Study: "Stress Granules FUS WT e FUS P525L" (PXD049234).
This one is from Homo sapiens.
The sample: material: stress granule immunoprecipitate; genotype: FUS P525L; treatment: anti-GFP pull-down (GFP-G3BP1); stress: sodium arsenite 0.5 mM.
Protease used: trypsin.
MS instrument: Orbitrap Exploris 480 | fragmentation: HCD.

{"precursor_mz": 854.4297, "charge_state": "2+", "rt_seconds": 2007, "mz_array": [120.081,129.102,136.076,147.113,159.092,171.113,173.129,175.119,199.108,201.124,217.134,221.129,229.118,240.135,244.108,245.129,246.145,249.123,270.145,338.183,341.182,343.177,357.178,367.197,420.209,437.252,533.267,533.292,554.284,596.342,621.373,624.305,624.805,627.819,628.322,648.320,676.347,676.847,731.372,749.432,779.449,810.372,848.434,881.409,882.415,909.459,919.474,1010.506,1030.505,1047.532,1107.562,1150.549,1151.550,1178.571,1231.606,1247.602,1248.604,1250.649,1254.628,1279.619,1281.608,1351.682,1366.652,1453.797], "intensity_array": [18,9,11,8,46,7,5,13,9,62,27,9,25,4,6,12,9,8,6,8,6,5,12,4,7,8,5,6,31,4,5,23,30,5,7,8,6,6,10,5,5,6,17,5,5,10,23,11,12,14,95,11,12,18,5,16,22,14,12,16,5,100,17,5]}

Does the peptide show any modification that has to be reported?
Yes. Modification entry: carbamidomethylation on C8.

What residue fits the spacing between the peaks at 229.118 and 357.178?
For a gap of 128.060, the match is glutamine (Q), with residue mass 128.059.

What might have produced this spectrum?
DLQPFPTC(+57.02)QALVYR, firm, 99%

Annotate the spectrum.
1351.682 → y(11)
1107.562 → y(9)
201.124 → a(2)
554.284 → y(9)++
217.134 → int PF-CO
229.118 → b(2)
120.081 → immonium F
175.119 → y(1)
357.178 → b(3)
1254.628 → y(10)
245.129 → int PF
136.076 → immonium Y
1010.506 → y(8)
731.372 → y(12)-H2O++
909.459 → y(7)
199.108 → int PT
338.183 → y(2)
437.252 → y(3)
628.322 → y(10)++ M+1
171.113 → int PT-CO
676.847 → y(11)++ M+1
676.347 → y(11)++
749.432 → y(6)
627.819 → y(10)++
621.373 → y(5)
Looks chimeric with: VGWSTMQASLDLGTDK, 2+, precursor 854.91. Ions: y(1) 147.113, b(3) 343.177, y(4) 420.209, y(5) 533.292, y(6) 648.320, y(8) 848.434, y(9) 919.474, y(10) 1047.532, y(11) 1178.571, y(12) 1279.619, y(13) 1366.652